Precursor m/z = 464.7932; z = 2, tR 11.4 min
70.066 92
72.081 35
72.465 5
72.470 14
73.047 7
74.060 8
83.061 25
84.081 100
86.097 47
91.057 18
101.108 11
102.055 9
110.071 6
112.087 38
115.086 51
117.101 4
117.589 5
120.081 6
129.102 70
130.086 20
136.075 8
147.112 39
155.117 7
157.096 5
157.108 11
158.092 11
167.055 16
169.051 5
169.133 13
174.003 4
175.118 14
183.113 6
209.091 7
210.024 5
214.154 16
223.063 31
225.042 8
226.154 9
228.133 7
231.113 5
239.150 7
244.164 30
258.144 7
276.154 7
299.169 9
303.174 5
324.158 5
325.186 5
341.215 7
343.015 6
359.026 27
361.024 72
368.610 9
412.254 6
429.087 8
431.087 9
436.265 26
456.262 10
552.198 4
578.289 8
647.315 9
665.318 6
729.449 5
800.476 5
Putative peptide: KAVQLIEK (98%)
Modifications: none
Molecular formula: C42H77N11O12
Error: -3.7 ppm
Share of listed intensity explained: 33%
Bond coverage: 4 of 7
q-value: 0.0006
Protein match: Putative Zn-dependent peptidase, M16 family (NITMOv2_4177, A0A0K2GIW3)
Residues: 271-278
Protein's organism: Nitrospira moscoviensis
Measured neutral mass: 927.572 Da
Order not shown by the fragments: V3-I6
Annotated peaks: 72.081 (imm(V)), 84.081 (imm(K-17)), 86.097 (imm(L/I)), 101.108 (a1), 102.055 (imm(E)), 129.102 (y1-18), 130.086 (y1-17), 147.112 (y1), 183.113 (b2-17), 258.144 (y2-18), 276.154 (y2), 729.449 (y6), 800.476 (y7)

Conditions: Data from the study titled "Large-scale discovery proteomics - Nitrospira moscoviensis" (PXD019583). Origin (species): Nitrospira moscoviensis. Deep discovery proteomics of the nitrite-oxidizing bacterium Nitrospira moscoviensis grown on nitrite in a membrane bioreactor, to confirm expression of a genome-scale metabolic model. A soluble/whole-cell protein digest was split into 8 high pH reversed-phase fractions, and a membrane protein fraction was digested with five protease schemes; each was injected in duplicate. Conditions of this sample: run type: fraction series; strain: M-1; genome: NZ_CP011801.1; material: cells; medium: NOB mineral salts medium with nitrite; setting: membrane bioreactor, steady state; extract: soluble protein fraction, high pH reversed-phase fractionated; fraction: high pH fraction 2. The digest was prepared with trypsin. The mass spectrometer used for acquisition was Q Exactive.